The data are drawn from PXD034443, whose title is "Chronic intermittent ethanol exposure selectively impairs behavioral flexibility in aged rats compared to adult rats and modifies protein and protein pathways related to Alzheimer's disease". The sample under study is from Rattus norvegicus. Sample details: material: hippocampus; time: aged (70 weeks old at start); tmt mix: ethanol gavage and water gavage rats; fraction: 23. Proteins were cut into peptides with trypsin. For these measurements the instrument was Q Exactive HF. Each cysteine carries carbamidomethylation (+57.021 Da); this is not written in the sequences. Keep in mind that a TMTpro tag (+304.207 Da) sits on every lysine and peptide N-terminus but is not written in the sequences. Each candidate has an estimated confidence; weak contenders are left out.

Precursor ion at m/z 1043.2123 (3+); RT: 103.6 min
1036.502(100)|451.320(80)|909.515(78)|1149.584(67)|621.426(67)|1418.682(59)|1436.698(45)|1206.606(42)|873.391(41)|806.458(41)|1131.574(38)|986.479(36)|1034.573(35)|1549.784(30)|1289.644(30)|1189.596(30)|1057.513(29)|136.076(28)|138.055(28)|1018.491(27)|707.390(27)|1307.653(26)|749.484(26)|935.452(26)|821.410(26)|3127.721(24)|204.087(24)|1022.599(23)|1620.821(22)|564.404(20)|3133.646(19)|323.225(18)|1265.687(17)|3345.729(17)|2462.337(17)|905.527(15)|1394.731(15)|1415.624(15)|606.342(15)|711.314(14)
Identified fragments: 451.32 is y1, 564.40 is y2, 621.43 is y3, 749.48 is y4, 909.52 is y5, 1022.60 is y6, 1265.69 is y8, 1394.73 is y9, 821.41 is b4, 935.45 is b5, 1036.50 is b6, 1149.58 is b7, 1206.61 is b8, 1307.65 is b9, 1436.70 is b10, 1549.78 is b11, 1620.82 is b12, 1018.49 is b6-H2O, 1131.57 is b7-H2O, 1289.64 is b9-H2O, 1418.68 is b10-H2O
Peptide call: WNTDNTLGTEIAIEDQICQGLK
Match confidence: confident, 99%
Next best: none
PTMs: only the fixed ones
Backbone bonds with an ion: 17 of 21
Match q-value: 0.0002
Organism: Rattus norvegicus
Neutral mass: 3126.615 Da
Order not shown by the fragments: W1-D4, D15-Q16